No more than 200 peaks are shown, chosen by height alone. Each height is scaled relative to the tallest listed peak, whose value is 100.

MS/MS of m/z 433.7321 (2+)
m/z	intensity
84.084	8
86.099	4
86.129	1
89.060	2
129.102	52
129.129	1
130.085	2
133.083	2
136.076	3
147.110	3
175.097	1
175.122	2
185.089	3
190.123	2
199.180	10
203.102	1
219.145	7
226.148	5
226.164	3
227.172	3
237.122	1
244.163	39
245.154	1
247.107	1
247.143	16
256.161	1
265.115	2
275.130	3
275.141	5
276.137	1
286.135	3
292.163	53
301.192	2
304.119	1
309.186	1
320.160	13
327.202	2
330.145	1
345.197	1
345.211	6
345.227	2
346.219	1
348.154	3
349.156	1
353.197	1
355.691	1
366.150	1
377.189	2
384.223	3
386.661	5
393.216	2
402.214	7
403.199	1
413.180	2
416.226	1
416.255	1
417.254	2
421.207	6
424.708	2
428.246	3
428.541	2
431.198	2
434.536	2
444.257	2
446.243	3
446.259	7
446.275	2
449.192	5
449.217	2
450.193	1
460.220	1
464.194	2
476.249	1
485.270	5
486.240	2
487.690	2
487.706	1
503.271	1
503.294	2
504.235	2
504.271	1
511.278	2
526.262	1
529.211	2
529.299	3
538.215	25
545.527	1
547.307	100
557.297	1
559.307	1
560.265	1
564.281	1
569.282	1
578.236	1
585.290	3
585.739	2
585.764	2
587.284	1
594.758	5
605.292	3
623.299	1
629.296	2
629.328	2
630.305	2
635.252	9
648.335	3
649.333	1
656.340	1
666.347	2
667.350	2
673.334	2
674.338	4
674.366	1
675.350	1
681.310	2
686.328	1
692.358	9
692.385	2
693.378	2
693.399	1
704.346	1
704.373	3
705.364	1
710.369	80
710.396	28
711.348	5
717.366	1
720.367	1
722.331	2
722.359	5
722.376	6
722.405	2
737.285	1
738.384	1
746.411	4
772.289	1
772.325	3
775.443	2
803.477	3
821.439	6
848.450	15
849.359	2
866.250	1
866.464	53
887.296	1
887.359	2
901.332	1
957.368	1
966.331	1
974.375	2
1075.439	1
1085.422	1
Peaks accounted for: 147.11 -> y1 | 244.16 -> y2 | 345.21 -> y3 | 446.26 -> y4 | 547.31 -> y5 | 710.37 -> y6 | 355.69 -> y6^2+ | 320.16 -> b2 | 421.21 -> b3 | 623.30 -> b5 | 130.09 -> y1-17 | 327.20 -> y3-18 | 428.25 -> y4-18 | 529.30 -> y5-18 | 692.36 -> y6-18 | 403.20 -> b3-18 | 605.29 -> b5-18 | 129.10 -> a1 | 292.16 -> a2 | 393.22 -> a3 | 866.46 -> precursor | 203.10 -> internal-TT | 237.12 -> internal-YT-28 | 247.11 -> internal-YT-18 | 265.12 -> internal-YT | 136.08 -> immonium Y
Ranked matches:
- [Carbamidomethyl]-VYTTTPK (confidence 0.85)
- something else (confidence 0.15)
Monoisotopic mass: 865.4545 Da; Matched intensity: 56%; Backbone bonds with an ion: 6 of 6; From protein: Small ribosomal subunit protein uS12 (rpsL, P0A0X4); Location: 37-43; Measured neutral mass: 865.450 Da; Order not shown by the fragments: none

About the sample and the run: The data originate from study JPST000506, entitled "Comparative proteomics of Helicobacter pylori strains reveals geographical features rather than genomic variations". Experimental condition: organism: Helicobacter pylori. Proteolysis was carried out with trypsin.